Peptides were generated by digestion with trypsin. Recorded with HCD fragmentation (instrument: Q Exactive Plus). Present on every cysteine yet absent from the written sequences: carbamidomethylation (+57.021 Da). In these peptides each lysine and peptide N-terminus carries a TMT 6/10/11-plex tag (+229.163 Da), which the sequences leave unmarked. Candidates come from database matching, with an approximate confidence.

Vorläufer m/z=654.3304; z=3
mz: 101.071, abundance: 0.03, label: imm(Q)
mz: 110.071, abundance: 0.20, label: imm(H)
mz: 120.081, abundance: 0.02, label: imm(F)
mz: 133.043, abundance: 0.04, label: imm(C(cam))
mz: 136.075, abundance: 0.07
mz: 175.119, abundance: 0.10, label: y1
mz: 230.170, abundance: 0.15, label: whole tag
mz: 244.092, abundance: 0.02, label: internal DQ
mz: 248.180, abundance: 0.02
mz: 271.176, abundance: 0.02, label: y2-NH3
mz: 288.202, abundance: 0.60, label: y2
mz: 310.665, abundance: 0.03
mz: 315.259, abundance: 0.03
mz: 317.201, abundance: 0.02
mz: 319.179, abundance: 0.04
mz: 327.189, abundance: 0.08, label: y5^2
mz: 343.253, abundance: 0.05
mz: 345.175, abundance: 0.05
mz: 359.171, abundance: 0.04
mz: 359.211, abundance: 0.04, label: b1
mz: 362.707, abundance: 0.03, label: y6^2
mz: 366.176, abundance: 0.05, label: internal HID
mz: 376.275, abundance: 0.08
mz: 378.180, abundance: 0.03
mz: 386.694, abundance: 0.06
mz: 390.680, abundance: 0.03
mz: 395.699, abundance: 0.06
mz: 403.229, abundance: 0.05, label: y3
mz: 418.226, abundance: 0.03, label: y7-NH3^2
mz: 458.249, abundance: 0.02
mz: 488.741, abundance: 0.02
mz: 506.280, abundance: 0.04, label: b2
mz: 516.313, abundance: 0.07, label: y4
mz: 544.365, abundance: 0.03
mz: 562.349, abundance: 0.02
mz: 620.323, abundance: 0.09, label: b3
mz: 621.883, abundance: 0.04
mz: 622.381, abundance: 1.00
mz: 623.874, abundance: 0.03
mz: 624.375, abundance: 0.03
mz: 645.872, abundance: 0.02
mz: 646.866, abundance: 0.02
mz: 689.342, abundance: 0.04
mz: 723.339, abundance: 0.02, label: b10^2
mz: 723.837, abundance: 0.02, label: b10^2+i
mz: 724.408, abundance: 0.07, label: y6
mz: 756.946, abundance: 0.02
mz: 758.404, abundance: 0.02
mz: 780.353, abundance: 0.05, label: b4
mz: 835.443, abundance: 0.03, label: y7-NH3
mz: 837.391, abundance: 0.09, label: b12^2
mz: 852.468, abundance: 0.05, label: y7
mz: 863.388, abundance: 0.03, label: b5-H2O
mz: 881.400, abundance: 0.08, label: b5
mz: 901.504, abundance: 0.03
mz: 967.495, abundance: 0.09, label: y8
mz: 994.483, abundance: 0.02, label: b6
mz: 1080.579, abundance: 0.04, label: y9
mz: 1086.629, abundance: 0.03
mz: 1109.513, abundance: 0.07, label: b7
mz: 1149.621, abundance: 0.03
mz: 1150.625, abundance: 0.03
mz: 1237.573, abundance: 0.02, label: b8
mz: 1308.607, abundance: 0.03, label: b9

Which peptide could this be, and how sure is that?
EFNCTLDQAHIDLR [secure, 99%]

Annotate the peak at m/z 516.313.
The ion at m/z 516.313 is y4, corresponding to the last 4 residues (IDLR), charge 1+.